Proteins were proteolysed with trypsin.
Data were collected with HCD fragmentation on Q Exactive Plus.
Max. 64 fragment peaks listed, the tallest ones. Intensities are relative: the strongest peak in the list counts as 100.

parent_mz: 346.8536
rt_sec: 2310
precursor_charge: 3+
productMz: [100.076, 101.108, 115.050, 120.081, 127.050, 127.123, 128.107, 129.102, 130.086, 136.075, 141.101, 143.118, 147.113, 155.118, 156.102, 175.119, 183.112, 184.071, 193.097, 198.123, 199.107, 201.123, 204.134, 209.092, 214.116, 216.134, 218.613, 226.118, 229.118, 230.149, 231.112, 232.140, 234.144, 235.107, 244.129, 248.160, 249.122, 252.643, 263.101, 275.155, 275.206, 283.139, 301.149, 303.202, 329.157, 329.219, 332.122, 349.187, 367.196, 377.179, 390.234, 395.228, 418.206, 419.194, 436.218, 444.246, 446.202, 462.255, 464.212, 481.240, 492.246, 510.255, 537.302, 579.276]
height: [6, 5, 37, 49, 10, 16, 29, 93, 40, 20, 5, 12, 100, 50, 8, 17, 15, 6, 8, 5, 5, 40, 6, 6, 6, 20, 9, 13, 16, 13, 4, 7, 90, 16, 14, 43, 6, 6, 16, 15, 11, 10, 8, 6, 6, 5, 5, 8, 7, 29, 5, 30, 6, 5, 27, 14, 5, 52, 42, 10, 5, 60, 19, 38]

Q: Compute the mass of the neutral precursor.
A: It comes to 1037.539 Da, via (m/z − 1.00728) × 3.

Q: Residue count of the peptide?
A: 9 amino acid residues.

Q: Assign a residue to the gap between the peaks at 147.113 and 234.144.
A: For a gap of 87.031, the match is serine (S), with residue mass 87.032.

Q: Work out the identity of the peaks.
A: y(1) +K = 147.113, y(2) +S = 234.144, y(4) +DL = 462.255, b(2) +DK = 244.129, b(3) +G = 301.149, b(4) +Y = 464.212, y(1)-H2O = 129.102, y(1)-NH3 = 130.086, y(3)-H2O = 329.219, y(4)-H2O = 444.246, b(2)-H2O = 226.118, b(3)-H2O = 283.139, b(4)-H2O = 446.202, a(2) = 216.134, a(4) = 436.218, int KGY = 349.187, Imm-K = 101.108, Imm-Y = 136.075

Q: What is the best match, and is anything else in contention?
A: DKGYIDLSK (0.99)

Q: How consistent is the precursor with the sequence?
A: Theory gives m/z 346.8537; the error is then -0.3 ppm.

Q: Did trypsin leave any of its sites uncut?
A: 1 in total, after K2.

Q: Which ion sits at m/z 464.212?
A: The ion at m/z 464.212 is b(4), corresponding to the first 4 residues (DKGY), charge 1+.

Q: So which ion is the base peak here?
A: The peak at m/z 147.113 is y(1): the last residue (K), charge 1+.